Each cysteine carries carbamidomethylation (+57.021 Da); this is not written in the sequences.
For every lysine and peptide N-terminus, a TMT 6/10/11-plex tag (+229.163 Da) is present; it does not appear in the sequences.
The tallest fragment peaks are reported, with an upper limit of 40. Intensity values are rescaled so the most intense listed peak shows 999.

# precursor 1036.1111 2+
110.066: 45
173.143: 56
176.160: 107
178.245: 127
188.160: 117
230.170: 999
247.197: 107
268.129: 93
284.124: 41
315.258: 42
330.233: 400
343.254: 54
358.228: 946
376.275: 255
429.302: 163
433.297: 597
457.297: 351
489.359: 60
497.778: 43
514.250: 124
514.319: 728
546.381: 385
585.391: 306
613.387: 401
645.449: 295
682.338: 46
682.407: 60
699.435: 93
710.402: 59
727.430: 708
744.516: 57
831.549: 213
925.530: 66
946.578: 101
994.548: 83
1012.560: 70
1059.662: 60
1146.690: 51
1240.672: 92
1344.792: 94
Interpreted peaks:
  230.170 tag ion
  358.228 b1
  514.319 b3
  727.430 b5
  433.297 y2
  613.387 b4
  330.233 a1
  546.381 y3
  457.297 b2
  585.391 a4
  645.449 y4
  376.275 y1
  831.549 y6
  429.302 a2
  514.250 int. PTSID
  946.578 y7
  1344.792 y11
  699.435 a5
  1240.672 b10
  994.548 b8-H2O
  1012.560 b8
  925.530 b7
  1059.662 y8
  710.402 b5-NH3
  744.516 y5
  1146.690 y9
Top hit: QVGVNPTSIDSVVIGK 0.99
Intensity explained: 89%
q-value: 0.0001
Source protein: Aprataxin (APTX, Q7Z2E3)
Protein positions: 74-89

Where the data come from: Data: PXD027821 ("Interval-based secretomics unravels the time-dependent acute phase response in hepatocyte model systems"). Taxonomy: Homo sapiens. Sample conditions: material: secretome (cell culture supernatant). Proteolysis was carried out with trypsin. Run on Q Exactive.